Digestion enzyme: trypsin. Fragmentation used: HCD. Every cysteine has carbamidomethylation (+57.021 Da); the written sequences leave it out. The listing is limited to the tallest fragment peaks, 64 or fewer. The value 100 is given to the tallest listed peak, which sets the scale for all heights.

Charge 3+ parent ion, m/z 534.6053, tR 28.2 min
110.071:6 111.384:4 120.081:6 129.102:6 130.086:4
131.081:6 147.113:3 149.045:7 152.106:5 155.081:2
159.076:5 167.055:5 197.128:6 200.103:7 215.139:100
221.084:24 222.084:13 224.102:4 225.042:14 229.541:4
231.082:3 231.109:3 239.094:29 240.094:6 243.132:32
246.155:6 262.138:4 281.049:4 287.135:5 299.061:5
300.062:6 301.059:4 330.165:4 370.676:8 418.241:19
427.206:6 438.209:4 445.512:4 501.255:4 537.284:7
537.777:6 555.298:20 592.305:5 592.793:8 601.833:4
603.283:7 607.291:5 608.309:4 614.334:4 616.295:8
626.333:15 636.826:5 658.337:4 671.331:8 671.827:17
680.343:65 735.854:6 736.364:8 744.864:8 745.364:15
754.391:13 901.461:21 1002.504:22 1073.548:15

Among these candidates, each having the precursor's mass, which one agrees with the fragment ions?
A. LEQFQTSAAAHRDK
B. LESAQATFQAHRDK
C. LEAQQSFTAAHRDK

Option B. The number of matched b and y ions is 9 for A, 16 for B and 9 for C.

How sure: confident
Marked peaks:
y1: 147.113
y2: 262.138
y3: 418.241
y4: 555.298
y5: 626.333
y6: 754.391
y7: 901.461
y8: 1002.504
y9: 1073.548
y9++: 537.284
y11++: 636.826
y12++: 680.343
y13++: 744.864
b2: 243.132
b3: 330.165
b11++: 592.793
y1-H2O: 129.102
y1-NH3: 130.086
y10-H2O++: 592.305
y12-H2O++: 671.331
y12-NH3++: 671.827
y13-H2O++: 735.854
y13-NH3++: 736.364
a2: 215.139
SA-CO internal: 131.081
SA internal: 159.076
AQ internal: 200.103
SAQ internal: 287.135
imm H: 110.071
imm F: 120.081